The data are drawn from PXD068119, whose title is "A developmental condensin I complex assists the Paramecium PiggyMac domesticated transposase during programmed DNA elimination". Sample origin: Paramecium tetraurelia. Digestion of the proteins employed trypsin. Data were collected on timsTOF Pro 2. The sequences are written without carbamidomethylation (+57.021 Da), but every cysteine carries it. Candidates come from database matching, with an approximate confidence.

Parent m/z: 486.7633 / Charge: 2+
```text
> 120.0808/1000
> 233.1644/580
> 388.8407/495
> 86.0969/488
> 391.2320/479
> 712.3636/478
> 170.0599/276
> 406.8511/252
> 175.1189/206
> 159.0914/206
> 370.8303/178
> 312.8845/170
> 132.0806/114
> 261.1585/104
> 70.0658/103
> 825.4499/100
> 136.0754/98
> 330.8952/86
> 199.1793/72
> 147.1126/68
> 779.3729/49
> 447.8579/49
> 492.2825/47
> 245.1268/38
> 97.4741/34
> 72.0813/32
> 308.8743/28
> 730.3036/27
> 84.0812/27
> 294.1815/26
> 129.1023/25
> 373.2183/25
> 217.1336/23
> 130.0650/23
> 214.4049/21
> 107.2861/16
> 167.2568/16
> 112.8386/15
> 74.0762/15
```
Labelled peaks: 147.1126: y1 +K; 294.1815: y2 +F; 391.2320: y3 +P; 492.2825: y4 +T; 712.3636: y6 +GY; 825.4499: y7 +L; 261.1585: b2 +FL; 129.1023: y1-18; 233.1644: a2; 217.1336: PF-28 internal; 245.1268: PF internal; 70.0658: P immonium; 84.0812: K-17 immonium; 86.0969: L/I immonium; 120.0808: F immonium; 136.0754: Y immonium
Peptide matches:
1. FLGYTPFK (99%)
Theoretical neutral mass: 971.5117 Da
Precursor error: +0.4 ppm
Share of listed intensity explained: 60%
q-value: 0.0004
Neutral mass: 971.512 Da
Stretches of unproven order: G3-Y4